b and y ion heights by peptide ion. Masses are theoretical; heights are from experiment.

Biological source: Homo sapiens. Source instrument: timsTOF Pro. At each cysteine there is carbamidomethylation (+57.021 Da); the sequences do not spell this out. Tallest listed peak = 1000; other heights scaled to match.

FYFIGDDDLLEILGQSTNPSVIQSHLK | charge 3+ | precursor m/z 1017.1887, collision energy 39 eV
260.197:1000 y2
458.207:402 b3
1008.584:68 y9
1122.627:379 y10
1211.627:788 y22++
1240.137:553 y23++
1296.679:803 y24++

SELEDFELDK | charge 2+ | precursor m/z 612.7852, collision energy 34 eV
217.082:958 b2
262.140:873 y2
375.224:619 y3
504.266:593 y4
651.335:534 y5
766.362:1000 y6
895.404:712 y7
1008.488:491 y8
1137.531:610 y9

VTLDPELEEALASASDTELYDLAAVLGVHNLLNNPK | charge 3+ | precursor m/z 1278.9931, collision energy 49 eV
429.234:409 b4
526.287:686 b5
655.330:1000 b6
659.385:569 y12++
768.414:941 b7
812.462:445 y7
897.456:547 b8
1026.499:759 b9
1048.590:66 y9
1097.536:365 b10
1097.597:365 y20++
1105.611:511 y10
1198.626:591 y22++
1210.620:613 b11
1234.145:555 y23++
1277.661:445 y24++
1281.657:613 b12
1313.180:460 y25++
1368.689:277 b13
1369.722:503 y26++
1405.240:255 y27++

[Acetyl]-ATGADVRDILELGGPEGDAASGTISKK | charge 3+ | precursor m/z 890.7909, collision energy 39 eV
362.240:817 y3
527.780:807 b10++
576.372:1000 y5
630.825:699 y13++
648.843:731 b12++
659.336:505 y14++
677.354:516 b13++
687.847:720 y15++
744.389:764 y16++
791.462:989 y8
808.910:764 y17++
862.499:871 y9
941.469:495 b9
1034.548:301 y11
1163.590:581 y12
1183.595:667 b11
1260.643:527 y13
1296.679:624 b12
1353.701:409 b13
1410.722:699 b14

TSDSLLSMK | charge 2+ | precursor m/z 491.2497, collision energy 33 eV
278.153:1000 y2
304.114:786 b3
365.185:573 y3
478.269:725 y4
591.353:695 y5
678.385:534 y6
793.412:489 y7
880.444:405 y8

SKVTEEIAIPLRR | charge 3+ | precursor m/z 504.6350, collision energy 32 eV
216.134:296 b2
541.357:232 y4
548.827:544 y9++
599.351:860 y10++
648.885:1000 y11++
654.441:256 y5
674.336:292 b6
725.478:356 y6
787.420:288 b7
838.562:244 y7
967.605:200 y8
1096.647:196 y9